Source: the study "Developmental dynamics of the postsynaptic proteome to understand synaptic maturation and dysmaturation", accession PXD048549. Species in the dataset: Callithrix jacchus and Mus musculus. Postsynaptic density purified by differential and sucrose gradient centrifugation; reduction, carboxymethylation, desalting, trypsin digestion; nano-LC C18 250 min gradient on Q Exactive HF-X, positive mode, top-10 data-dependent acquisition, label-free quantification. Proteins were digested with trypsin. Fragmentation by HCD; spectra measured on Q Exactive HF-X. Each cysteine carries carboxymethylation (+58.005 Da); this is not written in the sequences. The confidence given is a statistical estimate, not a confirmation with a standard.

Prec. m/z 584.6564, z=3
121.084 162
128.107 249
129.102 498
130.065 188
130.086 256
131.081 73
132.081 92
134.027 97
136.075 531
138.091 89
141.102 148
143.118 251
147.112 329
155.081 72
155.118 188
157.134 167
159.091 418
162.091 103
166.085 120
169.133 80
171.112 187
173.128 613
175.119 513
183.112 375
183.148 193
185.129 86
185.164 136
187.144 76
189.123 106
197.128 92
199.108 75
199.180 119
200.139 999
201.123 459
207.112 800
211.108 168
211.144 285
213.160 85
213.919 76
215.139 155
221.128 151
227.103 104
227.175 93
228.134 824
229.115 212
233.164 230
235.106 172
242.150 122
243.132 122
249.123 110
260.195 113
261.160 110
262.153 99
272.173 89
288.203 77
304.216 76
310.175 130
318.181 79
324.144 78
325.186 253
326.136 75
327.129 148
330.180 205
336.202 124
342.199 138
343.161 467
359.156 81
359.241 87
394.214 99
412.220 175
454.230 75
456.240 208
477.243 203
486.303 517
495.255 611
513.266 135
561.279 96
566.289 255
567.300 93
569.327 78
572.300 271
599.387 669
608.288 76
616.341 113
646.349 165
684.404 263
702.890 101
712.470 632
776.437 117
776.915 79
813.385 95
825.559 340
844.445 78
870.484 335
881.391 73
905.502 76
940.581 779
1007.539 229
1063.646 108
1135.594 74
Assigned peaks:
  173.128 a(2)+
  175.119 y(1)+
  201.123 b(2)+
  159.091 imm(W)
  183.112 b(2)-H2O+
  870.484 y(7)+
  684.404 y(6)+
  1007.539 y(8)+
  330.180 b(3)-H2O+
  646.349 y(11)++
  702.890 y(12)++
  359.241 y(3)+
  1135.594 y(9)+
Shortlist:
  VTFLGVQHWVPELAR (confidence 0.99)
Modified residues: none | Elemental formula: C83H126N22O20 | Calculated monoisotopic mass: 1750.9519 Da | Intensity explained: 18% | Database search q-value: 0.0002 | Species: Callithrix jacchus | Residues the ladder does not order: V1-T2, G5-V6, V10-E12, L13-A14
Further peaks fit a co-eluting peptide: NLDLILPTLR (2+, m/z 584.36): b(2)+ 228.134, y(2)+ 288.203, b(3)+ 343.161, y(4)+ 486.303, b(5)+ 569.327, y(5)+ 599.387, y(6)+ 712.470, y(7)+ 825.559, y(8)+ 940.581